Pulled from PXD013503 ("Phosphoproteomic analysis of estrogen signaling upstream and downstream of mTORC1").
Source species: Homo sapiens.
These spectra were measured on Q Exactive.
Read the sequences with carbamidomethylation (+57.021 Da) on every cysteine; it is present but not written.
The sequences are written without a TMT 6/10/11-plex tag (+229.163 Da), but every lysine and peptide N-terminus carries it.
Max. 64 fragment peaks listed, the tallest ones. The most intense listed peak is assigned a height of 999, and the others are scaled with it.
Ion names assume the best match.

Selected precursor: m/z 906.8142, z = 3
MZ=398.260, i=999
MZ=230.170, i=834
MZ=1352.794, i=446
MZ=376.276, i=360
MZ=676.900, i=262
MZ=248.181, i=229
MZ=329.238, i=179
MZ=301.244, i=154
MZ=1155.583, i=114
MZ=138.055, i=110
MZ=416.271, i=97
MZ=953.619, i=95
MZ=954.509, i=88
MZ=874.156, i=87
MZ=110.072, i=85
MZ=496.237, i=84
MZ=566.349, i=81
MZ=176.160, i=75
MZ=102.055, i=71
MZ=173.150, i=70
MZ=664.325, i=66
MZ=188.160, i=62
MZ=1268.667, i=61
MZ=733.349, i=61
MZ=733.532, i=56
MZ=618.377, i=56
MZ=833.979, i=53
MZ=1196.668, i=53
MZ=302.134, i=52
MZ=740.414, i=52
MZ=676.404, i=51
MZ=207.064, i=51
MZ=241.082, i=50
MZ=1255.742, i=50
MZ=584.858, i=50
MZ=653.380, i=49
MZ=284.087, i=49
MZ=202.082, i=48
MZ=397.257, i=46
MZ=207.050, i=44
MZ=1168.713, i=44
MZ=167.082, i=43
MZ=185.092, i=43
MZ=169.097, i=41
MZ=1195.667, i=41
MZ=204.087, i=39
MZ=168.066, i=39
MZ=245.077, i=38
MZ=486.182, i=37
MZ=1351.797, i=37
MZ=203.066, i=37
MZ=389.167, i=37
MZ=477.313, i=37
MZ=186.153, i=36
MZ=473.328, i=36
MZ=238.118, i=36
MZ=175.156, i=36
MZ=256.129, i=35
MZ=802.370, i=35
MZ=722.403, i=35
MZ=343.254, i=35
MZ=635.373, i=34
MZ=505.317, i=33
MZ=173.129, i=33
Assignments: y1 376.276, y2 733.532, y4 953.619, y4(2+) 477.313, y6 1168.713, y6(2+) 584.858, y7 1255.742, y8 1352.794, y8(2+) 676.900, y11(2+) 833.979, b1 329.238, b2 496.237, b4 664.325, b2-H3PO4 398.260, b4-H3PO4 566.349, b5-H3PO4 653.380, b5-H2O 733.349, b6-H3PO4 740.414, b8-H3PO4 954.509, b10-H3PO4 1155.583, b11-H3PO4 1268.667, a1 301.244, precursor-H3PO4(3+) 874.156, internal PS-H2O 167.082, internal PA 169.097, internal PS 185.092, internal SN 202.082, internal DS 203.066, internal PAS-H2O 238.118, internal PAS 256.129, internal SVD 302.134, internal SSVD 389.167, intact tag 230.170
Candidate peptides:
1. VS[+79.9663]PASSVDSNIPSSQGYKK 99%
Molecular formula: C107[13C]12H196N26[15N]3O40P
Mass error: -1.4 ppm
Order not fixed by the main ion series: P3-A4, S5-D8, S9-I11, S14-Q15, G16-Y17